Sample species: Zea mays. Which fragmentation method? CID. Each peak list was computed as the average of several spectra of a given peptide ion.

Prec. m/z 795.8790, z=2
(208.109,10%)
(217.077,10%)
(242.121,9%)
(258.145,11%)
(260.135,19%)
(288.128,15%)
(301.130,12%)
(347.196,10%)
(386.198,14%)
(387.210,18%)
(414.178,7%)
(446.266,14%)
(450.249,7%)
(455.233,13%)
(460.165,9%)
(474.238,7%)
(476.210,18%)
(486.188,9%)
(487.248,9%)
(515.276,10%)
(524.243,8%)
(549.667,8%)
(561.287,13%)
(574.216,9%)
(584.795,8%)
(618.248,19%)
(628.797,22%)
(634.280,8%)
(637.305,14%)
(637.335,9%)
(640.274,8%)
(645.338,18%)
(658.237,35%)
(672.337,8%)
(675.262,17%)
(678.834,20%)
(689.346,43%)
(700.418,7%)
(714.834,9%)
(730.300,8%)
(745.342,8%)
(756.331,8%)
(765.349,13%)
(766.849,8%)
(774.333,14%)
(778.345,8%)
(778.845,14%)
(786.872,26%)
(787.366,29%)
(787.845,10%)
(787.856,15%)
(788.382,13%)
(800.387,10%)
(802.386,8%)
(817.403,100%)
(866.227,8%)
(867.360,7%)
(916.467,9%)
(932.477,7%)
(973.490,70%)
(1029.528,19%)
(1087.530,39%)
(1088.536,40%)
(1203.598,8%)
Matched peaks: 347.196 [y3 +TAR] | 446.266 [y4 +V] | 561.287 [y5 +D] | 689.346 [y6 +Q] | 817.403 [y7 +Q] | 916.467 [y8 +V] | 973.490 [y9 +G] | 487.248 [y9^2+] | 1087.530 [y10 +N] | 637.305 [y11^2+ +W] | 745.342 [y13^2+ +DT] | 217.077 [b2 +TD] | 675.262 [b6] | 774.333 [b7 +V] | 628.797 [y11-17^2+] | 486.188 [b4-18] | 658.237 [b6-17] | 260.135 [int. TW-28] | 288.128 [int. TW] | 301.130 [int. WN] | 1088.536 [y10 isotope]
Matches:
1) TDTWNGVQQDVTAR	very strong
Molecular formula: C66H103N21O25
Theoretical neutral mass: 1589.7434 Da
Matched intensity: 52%
Bond coverage: 11 of 13